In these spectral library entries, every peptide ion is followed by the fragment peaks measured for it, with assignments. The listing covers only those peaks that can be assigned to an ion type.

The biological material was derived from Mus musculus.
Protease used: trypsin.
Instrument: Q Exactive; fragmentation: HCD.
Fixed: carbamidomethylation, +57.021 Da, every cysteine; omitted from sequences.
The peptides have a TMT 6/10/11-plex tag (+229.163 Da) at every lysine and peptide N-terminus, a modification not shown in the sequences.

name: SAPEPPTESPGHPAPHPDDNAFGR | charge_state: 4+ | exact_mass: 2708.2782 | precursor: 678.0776
MZ: 102.056 relInt: 1.6 label: imm(E); MZ: 110.072 relInt: 52.3 label: imm(H); MZ: 120.081 relInt: 3.4 label: imm(F); MZ: 141.102 relInt: 2.0 label: int(AP-CO); MZ: 158.093 relInt: 1.9 label: y1-NH3; MZ: 167.093 relInt: 4.5 label: int(GH-CO);
MZ: 169.097 relInt: 2.1 label: int(AP); MZ: 171.113 relInt: 3.4 label: int(PT-CO); MZ: 175.119 relInt: 10.4 label: y1; MZ: 181.097 relInt: 5.3 label: int(PT-H2O); MZ: 195.088 relInt: 3.6 label: int(GH); MZ: 195.113 relInt: 3.7 label: int(PP);
MZ: 199.108 relInt: 6.4 label: int(PT); MZ: 207.124 relInt: 13.0 label: int(HP-CO); MZ: 227.103 relInt: 3.9 label: int(PE); MZ: 230.171 relInt: 26.8 label: cleaved tag; MZ: 232.141 relInt: 3.4 label: y2; MZ: 235.119 relInt: 30.9 label: int(HP);
MZ: 278.150 relInt: 7.4 label: int(PPT-H2O); MZ: 289.208 relInt: 4.2 label: a1; MZ: 292.141 relInt: 6.3 label: int(PGH); MZ: 296.161 relInt: 4.0 label: int(PPT); MZ: 306.157 relInt: 2.0 label: int(HPA); MZ: 317.203 relInt: 19.4 label: b1;
MZ: 360.245 relInt: 14.6 label: a2; MZ: 370.230 relInt: 5.7 label: b2-H2O; MZ: 379.174 relInt: 1.7 label: int(SPGH); MZ: 379.208 relInt: 1.5 label: y3; MZ: 388.240 relInt: 71.6 label: b2; MZ: 403.209 relInt: 3.9 label: int(HPAP);
MZ: 425.204 relInt: 3.6 label: int(EPPT); MZ: 446.202 relInt: 6.1 label: y8(2+); MZ: 450.248 relInt: 1.9 label: y4; MZ: 460.232 relInt: 4.2 label: int(PGHPA); MZ: 485.293 relInt: 4.0 label: b3; MZ: 505.727 relInt: 3.6 label: y9-H2O(2+);
MZ: 512.238 relInt: 3.6 label: int(PPTES); MZ: 514.731 relInt: 1.8 label: y9(2+); MZ: 547.262 relInt: 2.0 label: y5-NH3; MZ: 563.258 relInt: 3.9 label: y10(2+); MZ: 563.761 relInt: 4.4 label: y10(2+) isotope; MZ: 564.290 relInt: 23.4 label: y5;
MZ: 586.340 relInt: 37.2 label: a4; MZ: 614.336 relInt: 100.0 label: b4; MZ: 647.302 relInt: 7.1 label: y12(2+); MZ: 794.352 relInt: 4.7 label: y7; MZ: 891.396 relInt: 42.5 label: y8; MZ: 1125.509 relInt: 11.3 label: y10;
MZ: 1293.602 relInt: 13.0 label: y12
Match confidence: confident, 99%